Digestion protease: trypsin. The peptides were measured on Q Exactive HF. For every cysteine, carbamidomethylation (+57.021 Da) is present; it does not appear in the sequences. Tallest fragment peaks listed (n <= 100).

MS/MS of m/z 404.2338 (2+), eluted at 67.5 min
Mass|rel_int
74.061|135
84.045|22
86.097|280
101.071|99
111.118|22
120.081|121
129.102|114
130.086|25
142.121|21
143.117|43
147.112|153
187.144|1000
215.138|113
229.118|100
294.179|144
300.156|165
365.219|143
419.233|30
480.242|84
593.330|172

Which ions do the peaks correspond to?
147.112: y1 +K | 294.179: y2 +F | 365.219: y3 +A | 480.242: y4 +D | 593.330: y5 +L | 215.138: b2 +TL | 129.102: y1-H2O | 130.086: y1-NH3 | 74.061: a1 | 187.144: a2 | 229.118: int(LD) | 300.156: int(LDA) | 86.097: imm. L/I | 120.081: imm. F

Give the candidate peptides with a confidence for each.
{"TLLDAFK": 0.99}

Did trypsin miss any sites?
Zero missed sites.

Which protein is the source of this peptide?
Uncharacterized protein (DPMN_110950, A0A9D4QPB3), residues 105 to 111.

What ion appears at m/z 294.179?
The signal at m/z 294.179 corresponds to y2, namely the last 2 residues (FK), charge 1+.